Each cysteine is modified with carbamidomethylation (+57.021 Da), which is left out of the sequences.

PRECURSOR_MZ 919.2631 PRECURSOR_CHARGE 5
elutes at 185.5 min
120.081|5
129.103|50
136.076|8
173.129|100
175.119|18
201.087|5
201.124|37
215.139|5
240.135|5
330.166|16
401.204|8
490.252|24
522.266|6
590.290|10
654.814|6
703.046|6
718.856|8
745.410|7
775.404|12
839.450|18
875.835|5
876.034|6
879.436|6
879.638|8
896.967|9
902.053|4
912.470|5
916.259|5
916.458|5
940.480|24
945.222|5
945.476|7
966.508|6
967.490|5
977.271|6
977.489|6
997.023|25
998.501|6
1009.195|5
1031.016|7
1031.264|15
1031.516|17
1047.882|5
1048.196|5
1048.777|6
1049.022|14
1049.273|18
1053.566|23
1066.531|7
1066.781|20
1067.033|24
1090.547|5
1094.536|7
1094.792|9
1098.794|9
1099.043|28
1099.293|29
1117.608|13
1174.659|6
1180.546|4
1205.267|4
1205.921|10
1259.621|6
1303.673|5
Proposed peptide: SLEAASEKYSEKEDKYEEEIKLLSDKLKEAETRAEFAER
Assignment confidence: near certain
Modifications: none
Chemical formula: C199H319N51O73
Monoisotopic mass: 4591.2817 Da
Explained intensity: 51%
Backbone bonds with an ion: 20 of 38
Precursor neutral mass: 4591.279 Da
Order not fixed by the main ion series: S1-L2, A5-K8, Y9-K12, E13-D14, Y16-I20, A30-E31, T32-E35, F36-E38
Fragment ions: 173.129 [a2], 201.124 [b2], 997.023 [y17++], 940.480 [y16++], 490.252 [y8++], 1053.566 [y18++], 839.450 [y14++], 175.119 [y1], 330.166 [b3], 1117.608 [y19++], 775.404 [y13++], 590.290 [y10++], 896.967 [y15++], 718.856 [y12++], 401.204 [b4], 136.076 [immonium Y], 745.410 [y19+++], 966.508 [y24+++], 654.814 [y11++], 522.266 [y4], 1259.621 [y31+++], 120.081 [immonium F], 1090.547 [y27+++], 1009.195 [y25+++], 201.087 [int EA], 1205.267 [b31+++]

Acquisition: The sample analysed here came from Homo sapiens. Sample conditions: material: peripheral blood mononuclear cells; treatment: inflammatory stimulation; extract: cytoplasmic protein fraction; method: Q Exactive, shotgun LC-MS/MS. The proteins underwent trypsin digestion. Precursors were fragmented using HCD.